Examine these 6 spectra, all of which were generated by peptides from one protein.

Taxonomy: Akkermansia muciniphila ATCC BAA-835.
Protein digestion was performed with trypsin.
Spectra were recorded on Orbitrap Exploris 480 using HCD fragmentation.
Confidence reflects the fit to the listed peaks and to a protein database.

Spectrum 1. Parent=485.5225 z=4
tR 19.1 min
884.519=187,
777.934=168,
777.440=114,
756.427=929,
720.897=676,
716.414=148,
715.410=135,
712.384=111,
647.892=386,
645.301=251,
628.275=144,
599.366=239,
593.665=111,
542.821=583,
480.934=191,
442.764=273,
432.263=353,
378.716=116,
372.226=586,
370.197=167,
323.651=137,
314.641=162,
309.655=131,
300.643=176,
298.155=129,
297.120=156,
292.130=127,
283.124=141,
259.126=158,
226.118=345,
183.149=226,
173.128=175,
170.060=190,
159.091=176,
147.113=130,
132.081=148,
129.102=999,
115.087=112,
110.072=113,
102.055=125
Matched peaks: [(147.113, "y1 +K"), (372.226, "y3 +PQ"), (756.427, "y7"), (378.716, "y7(2+)"), (884.519, "y8 +K"), (442.764, "y8(2+)"), (542.821, "y10(2+) +TV"), (599.366, "y11(2+) +L"), (647.892, "y12(2+) +P"), (432.263, "y12(3+)"), (259.126, "b4(2+)"), (645.301, "b5 +Q"), (129.102, "y1-H2O"), (298.155, "b2-NH3"), (628.275, "b5-NH3"), (314.641, "b5-NH3(2+)"), (226.118, "internal QP"), (159.091, "imm W")]
Potential peptides:
1) WKDSQPLTVKPSSLPQK (99%)

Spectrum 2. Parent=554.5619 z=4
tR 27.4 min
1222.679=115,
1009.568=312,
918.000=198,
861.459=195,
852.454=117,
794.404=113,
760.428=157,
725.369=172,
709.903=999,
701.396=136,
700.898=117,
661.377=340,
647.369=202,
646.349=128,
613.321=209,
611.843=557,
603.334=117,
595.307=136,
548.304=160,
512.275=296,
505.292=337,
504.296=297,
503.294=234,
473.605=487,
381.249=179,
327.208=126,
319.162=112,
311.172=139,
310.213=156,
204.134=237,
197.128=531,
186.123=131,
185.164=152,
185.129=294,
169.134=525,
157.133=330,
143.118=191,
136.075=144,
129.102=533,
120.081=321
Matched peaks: [(204.134, "y2 +GK"), (319.162, "y3 +D"), (548.304, "y5 +TK"), (647.369, "y6 +V"), (1009.568, "y9 +SFK"), (505.292, "y9(2+)"), (1222.679, "y11 +NV"), (611.843, "y11(2+)"), (661.377, "y12(2+) +V"), (709.903, "y13(2+) +P"), (473.605, "y13(3+)"), (760.428, "y14(2+) +T"), (861.459, "y16(2+) +SD"), (918.000, "y17(2+) +I"), (185.129, "b2 +IA"), (381.249, "b4 +PV"), (129.102, "y1-H2O"), (186.123, "y2-H2O"), (603.334, "y11-NH3(2+)"), (700.898, "y13-H2O(2+)"), (852.454, "y16-H2O(2+)"), (157.133, "a2"), (169.134, "internal PV-CO"), (197.128, "internal PV"), (310.213, "internal PVI"), (311.172, "internal PVN"), (512.275, "internal PVISD"), (613.321, "internal PVISDT"), (120.081, "imm F"), (701.396, "y13-H2O(2+) M+1")]
Potential peptides:
1) IAPVISDTPVNVSFKVTKDGK (99%)

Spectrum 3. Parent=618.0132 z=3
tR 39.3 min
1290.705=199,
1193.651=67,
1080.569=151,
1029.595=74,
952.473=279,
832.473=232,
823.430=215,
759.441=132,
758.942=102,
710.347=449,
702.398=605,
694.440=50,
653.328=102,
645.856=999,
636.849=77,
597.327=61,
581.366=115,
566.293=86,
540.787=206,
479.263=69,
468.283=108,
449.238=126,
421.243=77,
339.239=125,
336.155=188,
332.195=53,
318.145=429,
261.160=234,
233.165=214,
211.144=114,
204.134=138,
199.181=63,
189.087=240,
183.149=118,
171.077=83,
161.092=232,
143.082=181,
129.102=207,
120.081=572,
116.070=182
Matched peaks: [(204.134, "y2 +GK"), (332.195, "y3 +Q"), (479.263, "y4 +F"), (566.293, "y5 +S"), (653.328, "y6 +S"), (710.347, "y7 +G"), (823.430, "y8 +L"), (952.473, "y9 +E"), (1080.569, "y10 +K"), (540.787, "y10(2+)"), (1193.651, "y11 +L"), (597.327, "y11(2+)"), (1290.705, "y12 +P"), (645.856, "y12(2+)"), (702.398, "y13(2+) +L"), (758.942, "y14(2+) +I"), (832.473, "y15(2+) +F"), (189.087, "b2 +ST"), (336.155, "b3 +F"), (449.238, "b4 +I"), (1029.595, "b9"), (129.102, "y1-H2O"), (636.849, "y12-H2O(2+)"), (171.077, "b2-H2O"), (318.145, "b3-H2O"), (161.092, "a2"), (421.243, "a4"), (183.149, "internal LP-CO"), (211.144, "internal LP"), (233.165, "internal FI-CO"), (261.160, "internal FI"), (339.239, "internal PLK"), (468.283, "internal PLKE"), (581.366, "internal PLKEL"), (120.081, "imm F"), (759.441, "y14(2+) M+1")]
Potential peptides:
1) STFILPLKELGSSFQGK (99%)

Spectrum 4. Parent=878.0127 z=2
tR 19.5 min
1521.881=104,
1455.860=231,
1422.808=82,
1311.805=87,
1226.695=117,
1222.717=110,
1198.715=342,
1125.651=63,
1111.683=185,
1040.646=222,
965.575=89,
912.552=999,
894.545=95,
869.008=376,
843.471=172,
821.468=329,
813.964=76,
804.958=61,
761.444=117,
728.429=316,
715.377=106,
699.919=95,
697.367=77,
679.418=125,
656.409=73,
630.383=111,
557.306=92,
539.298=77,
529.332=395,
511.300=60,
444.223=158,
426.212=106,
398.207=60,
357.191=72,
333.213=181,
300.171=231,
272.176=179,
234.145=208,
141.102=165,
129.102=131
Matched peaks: [(234.145, "y2 +SK"), (333.213, "y3 +V"), (529.332, "y5 +PV"), (630.383, "y6 +T"), (912.552, "y9 +PGK"), (1040.646, "y10 +K"), (1111.683, "y11 +A"), (1198.715, "y12 +S"), (1311.805, "y13 +L"), (656.409, "y13(2+)"), (699.919, "y14(2+) +S"), (1455.860, "y15 +G"), (728.429, "y15(2+)"), (821.468, "y16(2+) +W"), (300.171, "b2 +IW"), (357.191, "b3 +G"), (444.223, "b4 +S"), (557.306, "b5 +L"), (715.377, "b7 +SA"), (843.471, "b8 +K"), (1125.651, "b11 +PGK"), (1226.695, "b12 +T"), (1422.808, "b14 +PV"), (1521.881, "b15 +V"), (761.444, "b15(2+)"), (804.958, "b16(2+) +S"), (129.102, "y1-H2O"), (894.545, "y9-H2O"), (426.212, "b4-H2O"), (539.298, "b5-H2O"), (697.367, "b7-H2O"), (272.176, "a2"), (869.008, "precursor-H2O(2+)")]
Potential peptides:
1) IWGSLSAKPGKTPVVSK (99%)

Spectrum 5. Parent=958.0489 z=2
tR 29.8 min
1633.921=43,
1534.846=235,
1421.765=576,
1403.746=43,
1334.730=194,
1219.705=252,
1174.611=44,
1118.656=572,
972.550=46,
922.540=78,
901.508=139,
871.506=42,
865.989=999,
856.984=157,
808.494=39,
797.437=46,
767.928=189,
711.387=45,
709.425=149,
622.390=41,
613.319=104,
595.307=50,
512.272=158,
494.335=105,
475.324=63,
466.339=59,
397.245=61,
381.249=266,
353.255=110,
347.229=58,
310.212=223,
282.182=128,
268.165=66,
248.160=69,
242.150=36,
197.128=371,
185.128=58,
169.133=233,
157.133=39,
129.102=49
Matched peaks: [(248.160, "y2 +TK"), (347.229, "y3 +V"), (475.324, "y4 +K"), (622.390, "y5 +F"), (709.425, "y6 +S"), (808.494, "y7 +V"), (922.540, "y8 +N"), (1118.656, "y10 +PV"), (1219.705, "y11 +T"), (1334.730, "y12 +D"), (1421.765, "y13 +S"), (711.387, "y13(2+)"), (1534.846, "y14 +I"), (767.928, "y14(2+)"), (1633.921, "y15 +V"), (865.989, "y16(2+) +P"), (901.508, "y17(2+) +A"), (185.128, "b2 +IA"), (282.182, "b3 +P"), (381.249, "b4 +V"), (494.335, "b5 +I"), (797.437, "b8 +SDT"), (129.102, "y1-H2O"), (1403.746, "y13-H2O"), (856.984, "y16-H2O(2+)"), (157.133, "a2"), (353.255, "a4"), (466.339, "a5"), (169.133, "internal PV-CO"), (197.128, "internal PV"), (268.165, "internal APV"), (310.212, "internal PVI"), (397.245, "internal PVIS"), (512.272, "internal PVISD"), (613.319, "internal PVISDT")]
Potential peptides:
1) IAPVISDTPVNVSFKVTK (99%)

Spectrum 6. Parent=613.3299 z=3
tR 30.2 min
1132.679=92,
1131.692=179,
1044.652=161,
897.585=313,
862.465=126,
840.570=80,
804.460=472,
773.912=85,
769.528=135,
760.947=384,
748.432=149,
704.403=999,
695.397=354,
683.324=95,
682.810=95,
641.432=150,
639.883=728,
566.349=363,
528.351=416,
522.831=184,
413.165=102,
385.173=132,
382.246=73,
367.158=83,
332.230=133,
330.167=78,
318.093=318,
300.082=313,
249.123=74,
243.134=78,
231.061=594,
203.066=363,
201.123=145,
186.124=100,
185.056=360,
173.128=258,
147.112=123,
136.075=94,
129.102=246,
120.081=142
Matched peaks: [(147.112, "y1 +K"), (332.230, "y3 +GK"), (528.351, "y5 +PV"), (641.432, "y6 +L"), (769.528, "y7 +K"), (840.570, "y8 +A"), (897.585, "y9 +G"), (1044.652, "y10 +F"), (522.831, "y10(2+)"), (1131.692, "y11 +S"), (566.349, "y11(2+)"), (639.883, "y12(2+) +F"), (704.403, "y13(2+) +E"), (760.947, "y14(2+) +L"), (804.460, "y15(2+) +S"), (231.061, "b2 +DD"), (318.093, "b3 +S"), (129.102, "y1-H2O"), (695.397, "y13-H2O(2+)"), (300.082, "b3-H2O"), (413.165, "b4-H2O"), (203.066, "a2"), (173.128, "internal SL-CO"), (186.124, "internal GK"), (201.123, "internal SL"), (243.134, "internal LE"), (330.167, "internal SLE"), (382.246, "internal PVGK"), (120.081, "imm F")]
Potential peptides:
1) DDSLEFSFGAKLPVGKK (99%)

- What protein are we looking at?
  Beta-hexosaminidase Amuc_2136 (Amuc_2136, B2UPR7).

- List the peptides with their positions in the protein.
  IAPVISDTPVNVSFKVTK (68-85), IAPVISDTPVNVSFKVTKDGK (68-88), IWGSLSAKPGKTPVVSK (441-457), WKDSQPLTVKPSSLPQK (599-615), DDSLEFSFGAKLPVGKK (666-682), STFILPLKELGSSFQGK (731-747).

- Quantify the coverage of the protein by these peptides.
  89 of 756 residues (12%).